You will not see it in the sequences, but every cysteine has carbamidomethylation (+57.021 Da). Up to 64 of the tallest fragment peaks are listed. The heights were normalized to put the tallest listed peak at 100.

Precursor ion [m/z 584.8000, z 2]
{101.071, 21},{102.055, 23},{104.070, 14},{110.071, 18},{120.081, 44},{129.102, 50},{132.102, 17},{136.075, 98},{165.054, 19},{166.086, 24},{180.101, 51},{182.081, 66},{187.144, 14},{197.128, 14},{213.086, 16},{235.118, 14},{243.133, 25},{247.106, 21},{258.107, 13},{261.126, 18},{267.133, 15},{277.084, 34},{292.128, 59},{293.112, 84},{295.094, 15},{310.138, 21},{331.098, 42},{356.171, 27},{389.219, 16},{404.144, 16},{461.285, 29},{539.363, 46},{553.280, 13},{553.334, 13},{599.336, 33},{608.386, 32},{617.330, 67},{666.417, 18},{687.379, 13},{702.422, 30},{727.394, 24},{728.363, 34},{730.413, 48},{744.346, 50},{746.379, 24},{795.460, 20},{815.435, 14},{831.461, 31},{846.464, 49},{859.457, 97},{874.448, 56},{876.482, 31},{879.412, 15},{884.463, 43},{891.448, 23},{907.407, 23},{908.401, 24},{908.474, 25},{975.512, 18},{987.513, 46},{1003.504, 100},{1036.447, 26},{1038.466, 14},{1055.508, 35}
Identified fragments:
- 182.081: y1 +Y
- 310.138: y2 +Q
- 908.474: y7
- 1055.508: y8 +M[Oxidation]
- 261.126: b2 +IM[Oxidation]
- 389.219: b3 +K
- 617.330: b5 +LD
- 730.413: b6 +I
- 859.457: b7 +E
- 987.513: b8 +Q
- 292.128: y2-H2O
- 293.112: y2-NH3
- 891.448: y7-NH3
- 1038.466: y8-NH3
- 197.128: b2-CH4SO
- 553.334: b5-CH4SO
- 666.417: b6-CH4SO
- 795.460: b7-CH4SO
- 702.422: a6
- 831.461: a7
- 101.071: imm. Q
- 102.055: imm. E
- 136.075: imm. Y
Best candidate: IM[Oxidation]KLDIEQY
How sure: very high
Modified residues: oxidation on M2
Molecular formula: C52H85N11O17S
Calculated monoisotopic mass: 1167.5846 Da
Backbone bonds with an ion: 7 of 8
Protein: Glycerol-3-phosphate dehydrogenase, mitochondrial (GPD2, P43304)
Residues whose order the peaks leave open: L4-D5

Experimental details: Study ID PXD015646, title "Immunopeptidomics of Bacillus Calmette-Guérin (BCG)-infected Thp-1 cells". Experimental condition: organism: Homo sapiens infected with Mycobacterium bovis BCG; strain: THP-1; material: macrophage-like cells (PMA-differentiated); treatment: infection with BCG-GFP; extract: HLA class I-bound peptides (W6/32 immunoprecipitation); fraction: pooled odd HPLC fractions. Take into account that no protease digestion was applied to these peptides. Spectra were acquired on Orbitrap Fusion Lumos.